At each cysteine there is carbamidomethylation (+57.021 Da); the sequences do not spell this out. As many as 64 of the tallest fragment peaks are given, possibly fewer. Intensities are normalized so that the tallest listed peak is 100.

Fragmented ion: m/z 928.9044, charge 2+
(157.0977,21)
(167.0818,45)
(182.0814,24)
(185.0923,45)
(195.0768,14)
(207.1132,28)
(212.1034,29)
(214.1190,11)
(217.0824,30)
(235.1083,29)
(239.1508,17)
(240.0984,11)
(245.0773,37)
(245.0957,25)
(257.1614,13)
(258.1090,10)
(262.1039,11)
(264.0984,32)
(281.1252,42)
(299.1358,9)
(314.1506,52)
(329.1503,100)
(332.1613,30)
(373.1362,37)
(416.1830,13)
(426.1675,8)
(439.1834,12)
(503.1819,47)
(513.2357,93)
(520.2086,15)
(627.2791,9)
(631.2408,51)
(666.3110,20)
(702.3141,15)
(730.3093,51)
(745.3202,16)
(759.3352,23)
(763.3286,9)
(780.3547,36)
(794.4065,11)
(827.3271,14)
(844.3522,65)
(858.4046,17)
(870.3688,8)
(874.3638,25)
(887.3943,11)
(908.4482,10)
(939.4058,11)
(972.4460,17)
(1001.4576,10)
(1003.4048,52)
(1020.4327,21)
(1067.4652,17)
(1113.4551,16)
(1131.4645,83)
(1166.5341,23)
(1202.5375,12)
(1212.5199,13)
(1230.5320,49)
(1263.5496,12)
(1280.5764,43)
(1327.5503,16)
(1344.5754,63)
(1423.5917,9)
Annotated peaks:
mz,ion
329.1503,y2
513.2357,y4
1131.4645,b9
1344.5754,b11
1003.4048,b8
314.1506,internal PSF-H2O
631.2408,internal PM(+15.99)EEQ
730.3093,internal PM(+15.99)EEQV
1230.5320,b10
503.1819,internal PM(+15.99)EE
1280.5764,b11-CH4SO
281.1252,internal NPS-H2O
373.1362,b3
245.0773,b2
332.1613,internal PSF
217.0824,a2
874.3638,b7
182.0814,y1
1166.5341,b10-CH4SO
1067.4652,b9-CH4SO
745.3202,b6
1113.4551,b9-H2O
1327.5503,b11-NH3
416.1830,y3
1212.5199,b10-H2O
1202.5375,a10
939.4058,b8-CH4SO
627.2791,y5
299.1358,internal NPS
Candidate: DEQKPM(+15.99)EEQVNPSFY
Posterior probability: 99%
Theoretical neutral mass: 1855.7934 Da | Explained intensity: 61% | Bond coverage: 11 of 14 | Species: Caenorhabditis elegans | Precursor neutral mass: 1855.794 Da

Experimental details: Taxonomy: Caenorhabditis elegans. Experimental condition: strain: syp-4::ha(ie29); gfp::cosa-1(meIs8); genotype: HA-tagged SYP-4, GFP-tagged COSA-1; material: meiotic nuclei from germline; time: young adult (48 hours after L1); medium: peptone-enriched nematode growth medium with E. coli OP50; treatment: bait: anti-HA antibody (SYP-4::HA); extract: anti-HA immunoprecipitation, in-gel digestion. The protease here was chymotrypsin.